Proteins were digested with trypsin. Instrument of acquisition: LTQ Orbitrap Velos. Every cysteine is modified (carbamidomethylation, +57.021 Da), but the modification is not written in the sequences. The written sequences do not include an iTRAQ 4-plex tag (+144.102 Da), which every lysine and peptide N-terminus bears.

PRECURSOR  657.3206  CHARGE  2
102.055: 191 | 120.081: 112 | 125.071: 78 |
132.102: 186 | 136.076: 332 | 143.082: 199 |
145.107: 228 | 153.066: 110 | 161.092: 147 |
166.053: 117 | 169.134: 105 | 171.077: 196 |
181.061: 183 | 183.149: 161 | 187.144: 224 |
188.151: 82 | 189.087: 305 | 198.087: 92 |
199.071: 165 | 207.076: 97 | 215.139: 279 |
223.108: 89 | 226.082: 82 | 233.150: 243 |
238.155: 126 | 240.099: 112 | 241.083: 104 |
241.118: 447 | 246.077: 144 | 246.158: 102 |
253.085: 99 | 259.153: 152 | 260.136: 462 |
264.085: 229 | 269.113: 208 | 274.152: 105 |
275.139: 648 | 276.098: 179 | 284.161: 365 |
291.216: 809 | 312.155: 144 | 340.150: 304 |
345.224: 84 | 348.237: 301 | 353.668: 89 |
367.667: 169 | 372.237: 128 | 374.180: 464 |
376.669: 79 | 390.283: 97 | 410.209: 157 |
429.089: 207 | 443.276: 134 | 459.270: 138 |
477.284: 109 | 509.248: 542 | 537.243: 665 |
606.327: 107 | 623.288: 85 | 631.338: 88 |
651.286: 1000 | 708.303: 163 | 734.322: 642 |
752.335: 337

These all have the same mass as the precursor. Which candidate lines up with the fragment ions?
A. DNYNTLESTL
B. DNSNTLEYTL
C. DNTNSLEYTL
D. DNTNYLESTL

A, peptide DNYNTLESTL.

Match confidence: 0.99
Assignments: 651.286 = b4; 537.243 = b3; 734.322 = b5-H2O; 509.248 = a3; 374.180 = b2; 260.136 = b1; 752.335 = b5; 136.076 = immonium Y; 215.139 = y2-H2O; 233.150 = y2; 102.055 = immonium E; 132.102 = y1; 623.288 = a4